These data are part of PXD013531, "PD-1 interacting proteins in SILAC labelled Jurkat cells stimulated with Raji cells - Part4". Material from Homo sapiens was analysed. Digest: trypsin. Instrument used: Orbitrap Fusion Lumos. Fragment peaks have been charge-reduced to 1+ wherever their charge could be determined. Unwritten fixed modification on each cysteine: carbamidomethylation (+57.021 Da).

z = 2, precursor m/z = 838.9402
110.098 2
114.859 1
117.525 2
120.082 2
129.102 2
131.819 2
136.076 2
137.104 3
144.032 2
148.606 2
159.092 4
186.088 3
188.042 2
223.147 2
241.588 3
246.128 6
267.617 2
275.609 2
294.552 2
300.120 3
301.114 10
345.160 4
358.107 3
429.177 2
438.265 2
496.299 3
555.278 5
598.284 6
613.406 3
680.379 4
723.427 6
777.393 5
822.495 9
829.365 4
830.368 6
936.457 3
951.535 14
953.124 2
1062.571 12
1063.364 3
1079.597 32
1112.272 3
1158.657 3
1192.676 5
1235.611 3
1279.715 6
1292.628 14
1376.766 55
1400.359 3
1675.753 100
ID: ANDPSLQEVNLNNIK(+8.01), probability 0.99
Mods: a heavy SILAC label on K15
Precursor error: +2.3 ppm
Explained intensity: 46%
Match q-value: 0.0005
From protein: Tropomodulin-2 (TMOD2, Q9NZR1)
Order taken from the database: A1-N2, N10-L11, N12-K15
Annotation: 186.088: b2 | 300.120: int(DPS) | 301.114: b3 | 496.299: y4 | 555.278: int(PSLQE) | 598.284: b6 | 680.379: y12-NH3 2+ | 723.427: y6 | 822.495: y7 | 951.535: y8 | 1062.571: y9-NH3 | 1079.597: y9 | 1192.676: y10 | 1279.715: y11 | 1376.766: y12